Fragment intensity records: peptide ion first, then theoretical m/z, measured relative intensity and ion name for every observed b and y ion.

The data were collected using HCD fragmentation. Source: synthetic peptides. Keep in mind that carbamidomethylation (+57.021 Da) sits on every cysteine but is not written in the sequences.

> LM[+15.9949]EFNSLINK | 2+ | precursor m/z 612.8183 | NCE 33
'147.113','0.220' y1
'261.127','0.420' b2
'261.156','1.000' y2
'374.240','0.410' y3
'390.169','0.260' b3
'487.324','0.140' y4
'537.238','0.030' b4
'556.276','0.070' y9^2+
'574.356','0.270' y5
'651.281','0.040' b5
'688.399','0.380' y6
'738.313','0.090' b6
'835.467','0.460' y7
'964.510','0.840' y8
'1111.545','0.110' y9

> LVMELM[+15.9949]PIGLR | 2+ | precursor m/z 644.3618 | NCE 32
'175.119','0.140' y1
'213.160','0.570' b2
'344.200','0.080' b3
'345.224','0.150' y3
'408.244','0.100' y7^2+
'473.243','0.110' b4
'538.286','0.050' y9^2+
'555.361','1.000' y5
'702.397','0.430' y6
'815.481','0.360' y7
'944.523','0.370' y8
'1075.564','0.730' y9
'1174.632','0.050' y10

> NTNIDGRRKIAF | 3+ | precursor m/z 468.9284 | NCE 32
'166.086','0.190' y1
'216.098','0.120' b2
'237.123','0.050' y2
'424.267','0.860' y7^2+
'481.780','0.200' y8^2+
'528.289','0.010' b9^2+
'538.322','0.350' y9^2+
'595.344','1.000' y10^2+
'620.349','0.040' b11^2+
'645.867','0.590' y11^2+

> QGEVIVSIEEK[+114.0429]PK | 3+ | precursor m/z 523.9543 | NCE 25
'147.113','0.010' y1
'244.166','0.220' y2
'315.130','0.050' b3
'372.698','0.050' y5^2+
'414.198','0.150' b4
'429.240','0.200' y6^2+
'472.756','0.160' y7^2+
'486.303','0.160' y3
'522.290','0.160' y8^2+
'527.282','0.360' b5
'578.832','0.090' y9^2+
'615.346','0.480' y4
'626.351','0.170' b6
'628.366','0.030' y10^2+
'713.383','0.190' b7
'721.398','0.020' y12^2+
'744.389','1.000' y5
'826.467','0.020' b8
'857.473','0.220' y6
'944.505','0.460' y7
'955.509','0.010' b9
'1043.573','0.070' y8

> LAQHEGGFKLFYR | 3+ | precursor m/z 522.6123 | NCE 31
'175.119','0.230' y1
'185.128','0.270' b2
'243.129','0.020' y3^2+
'299.671','0.050' y4^2+
'313.187','0.070' b3
'338.182','0.130' y2
'363.719','0.070' y5^2+
'437.253','0.020' y6^2+
'450.246','0.050' b4
'465.763','0.030' y7^2+
'484.751','0.040' b9^2+
'485.251','1.000' y3
'494.274','0.170' y8^2+
'541.293','0.060' b10^2+
'558.795','0.240' y9^2+
'579.289','0.080' b5
'598.335','0.650' y4
'627.325','1.000' y10^2+
'636.310','0.020' b6
'691.354','0.260' y11^2+
'693.331','0.100' b7
'696.359','0.010' b12^2+
'726.430','0.110' y5
'726.873','0.580' y12^2+
'840.400','0.180' b8
'873.498','0.030' y6
'930.520','0.040' y7
'968.495','0.040' b9
'987.541','0.190' y8
'1116.584','0.150' y9
'1253.643','0.020' y10

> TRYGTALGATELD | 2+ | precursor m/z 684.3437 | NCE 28
'134.045','0.130' y1
'247.129','0.680' y2
'258.156','0.080' b2
'376.171','0.060' y3
'382.208','0.030' b7^2+
'410.719','0.080' b8^2+
'421.219','0.030' b3
'446.238','0.150' b9^2+
'477.219','0.090' y4
'478.241','0.030' b4
'496.762','0.180' b10^2+
'548.256','0.030' y5
'561.283','0.210' b11^2+
'579.289','0.080' b5
'605.278','0.040' y6
'617.825','0.080' b12^2+
'650.326','0.190' b6
'718.362','0.050' y7
'763.410','0.480' b7
'820.431','0.190' b8
'891.468','0.470' b9
'992.516','0.290' b10
'1121.559','1.000' b11